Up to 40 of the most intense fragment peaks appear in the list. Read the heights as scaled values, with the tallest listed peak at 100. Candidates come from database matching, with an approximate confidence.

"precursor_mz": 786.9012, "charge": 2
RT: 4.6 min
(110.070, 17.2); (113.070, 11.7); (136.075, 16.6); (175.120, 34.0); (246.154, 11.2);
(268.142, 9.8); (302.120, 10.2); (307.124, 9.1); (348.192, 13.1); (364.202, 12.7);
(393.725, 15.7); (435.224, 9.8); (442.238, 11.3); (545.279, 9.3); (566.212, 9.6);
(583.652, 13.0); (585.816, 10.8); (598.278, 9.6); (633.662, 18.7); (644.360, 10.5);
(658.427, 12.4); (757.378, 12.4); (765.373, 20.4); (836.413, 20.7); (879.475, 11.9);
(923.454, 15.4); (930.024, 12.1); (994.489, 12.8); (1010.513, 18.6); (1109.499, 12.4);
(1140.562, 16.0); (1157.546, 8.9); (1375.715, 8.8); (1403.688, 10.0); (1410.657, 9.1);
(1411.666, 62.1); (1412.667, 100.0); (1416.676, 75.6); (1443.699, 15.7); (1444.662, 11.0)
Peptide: [TMTpro]-EEMAASAYLQR
Estimated confidence: firm
Formula: C61[13C]7H110N16[15N]2O22S; Monoisotopic mass: 1571.7938 Da; Intensity explained: 26%; Organism: Homo sapiens; Observed mass: 1571.788 Da
Ions assigned:
m/z 175.120: y1
m/z 836.413: b5
m/z 765.373: b4
m/z 1010.513: y9
m/z 136.075: immonium Y
m/z 923.454: b6
m/z 348.192: internal-AYL
m/z 994.489: b7
m/z 879.475: y8
m/z 435.224: internal-SAYL
m/z 545.279: b2-H2O
m/z 1157.546: b8

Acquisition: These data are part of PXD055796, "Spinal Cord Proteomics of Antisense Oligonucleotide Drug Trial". Sampled organism(s): Homo sapiens. The sample: run type: fraction series; material: spinal cord tissue; extract: high-pH reversed-phase peptide fraction; fraction: 55. Enzyme: trypsin. Data were collected with HCD fragmentation on Orbitrap Astral.